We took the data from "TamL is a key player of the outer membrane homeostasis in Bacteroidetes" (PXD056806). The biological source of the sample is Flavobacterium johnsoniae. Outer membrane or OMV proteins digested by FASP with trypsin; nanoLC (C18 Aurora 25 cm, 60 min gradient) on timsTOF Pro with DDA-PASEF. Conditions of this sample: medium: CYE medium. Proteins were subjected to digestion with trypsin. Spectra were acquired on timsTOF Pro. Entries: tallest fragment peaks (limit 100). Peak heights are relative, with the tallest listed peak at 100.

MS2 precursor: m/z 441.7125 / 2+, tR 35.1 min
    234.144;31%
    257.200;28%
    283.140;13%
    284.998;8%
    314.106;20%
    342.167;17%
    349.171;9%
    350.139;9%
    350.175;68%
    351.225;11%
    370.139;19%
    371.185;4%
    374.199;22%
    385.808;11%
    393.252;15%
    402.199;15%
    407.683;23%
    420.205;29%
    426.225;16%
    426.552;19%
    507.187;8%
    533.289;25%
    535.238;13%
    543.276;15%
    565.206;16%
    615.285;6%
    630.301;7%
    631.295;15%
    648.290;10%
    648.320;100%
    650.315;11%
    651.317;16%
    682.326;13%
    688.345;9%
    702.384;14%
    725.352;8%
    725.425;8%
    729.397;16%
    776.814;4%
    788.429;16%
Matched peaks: 234.14 is y2+ | 349.17 is y3+ | 420.21 is y4+ | 533.29 is y5+ | 648.32 is y6+ | 350.14 is b3+ | 402.20 is y4-H2O+ | 630.30 is y6-H2O+ | 631.30 is y6-NH3+
What it could be:
* SFDLADSK - 99%
Chemical formula: C38H59N9O15 | Matched intensity: 33% | Bonds covered: 5 of 7 | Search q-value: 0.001 | Residues whose order the peaks leave open: S1-F2, S7-K8